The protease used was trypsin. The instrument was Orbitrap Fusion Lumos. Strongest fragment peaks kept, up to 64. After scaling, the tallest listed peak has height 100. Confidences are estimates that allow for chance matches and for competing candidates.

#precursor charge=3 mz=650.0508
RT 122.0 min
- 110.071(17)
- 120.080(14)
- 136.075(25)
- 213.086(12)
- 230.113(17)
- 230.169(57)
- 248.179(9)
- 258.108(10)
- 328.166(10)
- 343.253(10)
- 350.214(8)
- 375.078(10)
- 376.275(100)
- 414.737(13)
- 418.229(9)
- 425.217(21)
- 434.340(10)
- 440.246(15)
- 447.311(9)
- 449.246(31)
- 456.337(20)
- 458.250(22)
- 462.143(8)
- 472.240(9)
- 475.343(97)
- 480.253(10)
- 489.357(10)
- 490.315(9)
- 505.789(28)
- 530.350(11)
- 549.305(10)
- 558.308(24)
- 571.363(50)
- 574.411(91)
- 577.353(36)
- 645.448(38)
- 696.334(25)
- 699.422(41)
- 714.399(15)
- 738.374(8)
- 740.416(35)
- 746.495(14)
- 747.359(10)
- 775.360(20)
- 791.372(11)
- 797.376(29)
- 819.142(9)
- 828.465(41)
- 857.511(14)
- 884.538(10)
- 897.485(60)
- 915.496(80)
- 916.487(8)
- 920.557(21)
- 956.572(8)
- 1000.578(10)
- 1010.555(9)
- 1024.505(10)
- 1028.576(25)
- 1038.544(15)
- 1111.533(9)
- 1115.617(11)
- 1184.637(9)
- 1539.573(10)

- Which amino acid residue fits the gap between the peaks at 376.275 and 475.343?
  Taking the difference yields 99.068, in agreement with valine (V), residue mass 99.068.

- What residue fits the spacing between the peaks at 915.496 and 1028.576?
  Peak-to-peak difference 113.080; matches leucine or isoleucine (L/I), residue mass 113.084.

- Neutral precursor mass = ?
  That works out to 1947.131 Da: (m/z − 1.00728) × 3.

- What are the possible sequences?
  (tmt)-ILDQESLSSTAVVK(tmt)
Confidence: 99%

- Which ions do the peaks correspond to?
  int. QE-CO	230.113
intact tag	230.169
int. QE	258.108
b1	343.253
y1	376.275
b2	456.337
y2	475.343
b3	571.363
y3	574.411
y4	645.448
b4	699.422
y5	746.495
b5	828.465
b6-H2O	897.485
b6	915.496
y7	920.557
b7	1028.576
b8	1115.617
b9-H2O	1184.637

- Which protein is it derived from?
  PH domain-containing protein (AFAP1L2, A0ABI7W395), residues 20 to 33.

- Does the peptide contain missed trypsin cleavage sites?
  Missed sites: 0.